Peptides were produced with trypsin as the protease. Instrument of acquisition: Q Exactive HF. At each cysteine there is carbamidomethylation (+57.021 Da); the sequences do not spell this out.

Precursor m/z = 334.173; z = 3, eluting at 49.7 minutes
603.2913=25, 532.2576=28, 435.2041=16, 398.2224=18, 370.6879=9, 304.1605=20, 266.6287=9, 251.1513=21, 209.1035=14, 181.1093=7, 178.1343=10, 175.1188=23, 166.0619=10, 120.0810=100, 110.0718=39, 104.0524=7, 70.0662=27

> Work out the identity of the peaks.
175.1188 -> y1, 304.1605 -> y2, 435.2041 -> y3, 532.2576 -> y4, 266.6287 -> y4(2+), 603.2913 -> y5, 398.2224 -> b3, 209.1035 -> y3-H2O(2+), 251.1513 -> internal LH, 70.0662 -> imm P, 104.0524 -> imm M, 110.0718 -> imm H, 120.0810 -> imm F

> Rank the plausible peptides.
{"FLHAPMER": "99%"}

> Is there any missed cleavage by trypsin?
None were missed.

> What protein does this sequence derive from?
Aminopeptidase PepS (pepS, A0A0H2ZQA9, Streptococcus pneumoniae), residues 71 to 78.